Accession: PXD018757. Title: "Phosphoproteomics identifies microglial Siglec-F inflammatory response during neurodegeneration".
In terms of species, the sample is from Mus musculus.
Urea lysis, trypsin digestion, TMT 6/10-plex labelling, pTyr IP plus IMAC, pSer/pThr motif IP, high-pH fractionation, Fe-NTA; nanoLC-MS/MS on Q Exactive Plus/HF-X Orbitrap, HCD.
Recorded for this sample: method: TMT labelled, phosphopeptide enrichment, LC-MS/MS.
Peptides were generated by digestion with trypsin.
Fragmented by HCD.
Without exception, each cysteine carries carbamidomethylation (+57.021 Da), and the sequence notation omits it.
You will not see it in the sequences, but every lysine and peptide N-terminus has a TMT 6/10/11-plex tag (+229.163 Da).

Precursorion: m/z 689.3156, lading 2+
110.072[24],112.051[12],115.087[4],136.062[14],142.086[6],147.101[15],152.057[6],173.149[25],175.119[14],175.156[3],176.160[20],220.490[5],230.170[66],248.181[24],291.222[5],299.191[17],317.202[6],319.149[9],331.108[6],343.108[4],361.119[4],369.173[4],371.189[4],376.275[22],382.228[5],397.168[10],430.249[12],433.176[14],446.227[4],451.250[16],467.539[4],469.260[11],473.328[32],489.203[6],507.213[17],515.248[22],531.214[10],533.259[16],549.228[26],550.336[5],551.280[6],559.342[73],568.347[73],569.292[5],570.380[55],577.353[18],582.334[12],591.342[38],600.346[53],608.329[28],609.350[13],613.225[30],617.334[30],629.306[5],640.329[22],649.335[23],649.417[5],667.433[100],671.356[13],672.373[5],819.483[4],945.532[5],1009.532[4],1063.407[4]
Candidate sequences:
- S[Phospho]M[Oxidation]S[Phospho]PPPK 0.99
Modified residues: phosphorylation on S1, oxidation on M2 and phosphorylation on S3
Mass error: -3.7 ppm
Share of listed intensity explained: 30%
Backbone bonds with an ion: 5 of 6
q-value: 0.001
Organism: Mus musculus
Observed mass: 1376.617 Da
Annotation:
667.433: y4
230.170: cleaved tag
570.380: y3
473.328: y2
613.225: b3-H3PO4
376.275: y1
640.329: precursor-H3PO4^2
397.168: b1
369.173: a1
446.227: b2-H3PO4